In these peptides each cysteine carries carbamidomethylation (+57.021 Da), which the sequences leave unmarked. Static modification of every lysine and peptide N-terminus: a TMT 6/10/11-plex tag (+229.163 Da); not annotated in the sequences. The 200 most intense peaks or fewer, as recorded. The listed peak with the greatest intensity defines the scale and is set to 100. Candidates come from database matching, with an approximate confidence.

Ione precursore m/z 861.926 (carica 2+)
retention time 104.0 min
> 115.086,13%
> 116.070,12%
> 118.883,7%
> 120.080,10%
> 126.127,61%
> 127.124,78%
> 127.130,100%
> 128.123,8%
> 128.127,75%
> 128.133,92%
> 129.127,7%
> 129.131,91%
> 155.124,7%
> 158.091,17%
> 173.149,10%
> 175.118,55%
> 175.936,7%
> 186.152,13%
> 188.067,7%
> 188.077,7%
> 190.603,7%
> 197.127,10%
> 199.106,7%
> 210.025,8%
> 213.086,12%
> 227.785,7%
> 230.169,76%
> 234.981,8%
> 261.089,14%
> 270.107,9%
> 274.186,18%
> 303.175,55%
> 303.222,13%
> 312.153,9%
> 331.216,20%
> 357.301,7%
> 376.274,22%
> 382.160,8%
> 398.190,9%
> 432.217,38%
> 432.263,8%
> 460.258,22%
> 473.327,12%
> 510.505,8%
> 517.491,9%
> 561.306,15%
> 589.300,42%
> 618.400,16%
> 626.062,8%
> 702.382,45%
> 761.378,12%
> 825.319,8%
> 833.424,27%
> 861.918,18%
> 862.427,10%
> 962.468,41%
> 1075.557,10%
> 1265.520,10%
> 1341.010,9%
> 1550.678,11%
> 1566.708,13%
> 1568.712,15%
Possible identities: {"TEELMELTDEQR": "99%"}
Elemental formula: C68[13C]4H120N17[15N]O28S
Calculated monoisotopic mass: 1721.8345 Da
Explained intensity: 75%
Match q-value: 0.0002
Explained peaks: 126.127 -> reporter ion; 127.124 -> reporter ion; 127.130 -> reporter ion; 128.123 -> reporter ion; 128.127 -> reporter ion; 128.133 -> reporter ion; 129.127 -> reporter ion; 129.131 -> reporter ion; 158.091 -> y1-NH3; 175.118 -> y1; 230.169 -> cleaved tag; 261.089 -> int ME; 303.175 -> y2; 303.222 -> a1; 331.216 -> b1; 432.217 -> y3; 432.263 -> a2; 460.258 -> b2; 561.306 -> a3; 589.300 -> b3; 702.382 -> b4; 761.378 -> y6; 833.424 -> b5; 861.918 -> prec++; 862.427 -> prec++ 13C; 962.468 -> b6; 1075.557 -> b7

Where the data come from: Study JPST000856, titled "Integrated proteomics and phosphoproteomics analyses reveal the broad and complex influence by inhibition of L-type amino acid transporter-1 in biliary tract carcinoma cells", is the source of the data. The sample under study is from Homo sapiens. Recorded for this sample: strain: KKU-055; material: biliary tract cancer cells; extract: whole proteome. Proteolysis was carried out with trypsin. The measurements were made on Q Exactive.